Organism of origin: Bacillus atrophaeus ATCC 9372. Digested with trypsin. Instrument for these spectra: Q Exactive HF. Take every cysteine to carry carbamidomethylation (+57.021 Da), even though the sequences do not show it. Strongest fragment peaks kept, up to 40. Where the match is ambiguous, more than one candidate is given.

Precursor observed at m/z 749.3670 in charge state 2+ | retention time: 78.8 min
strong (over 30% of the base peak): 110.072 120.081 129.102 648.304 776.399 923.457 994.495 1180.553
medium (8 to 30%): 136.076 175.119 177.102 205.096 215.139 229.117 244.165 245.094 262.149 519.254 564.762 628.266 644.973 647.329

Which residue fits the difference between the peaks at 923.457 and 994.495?
The residue matching the gap of 71.038 is alanine (A), residue mass 71.037.

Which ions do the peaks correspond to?
175.12 [y_1 +R]; 519.25 [y_4 +TNE]; 648.30 [y_5 +E]; 776.40 [y_6 +K]; 923.46 [y_7 +F]; 994.50 [y_8 +A]; 1180.55 [y_10 +DA]; 647.33 [y_11^2 +I]; 205.10 [b_2 +GF]; 177.10 [a_2]; 229.12 [ID internal]; 120.08 [Imm-F]

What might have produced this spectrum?
GFIDAAFKETNER - secure, 99%

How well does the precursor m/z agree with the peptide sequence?
Calculation gives m/z 749.3703, hence an error of -4.3 ppm.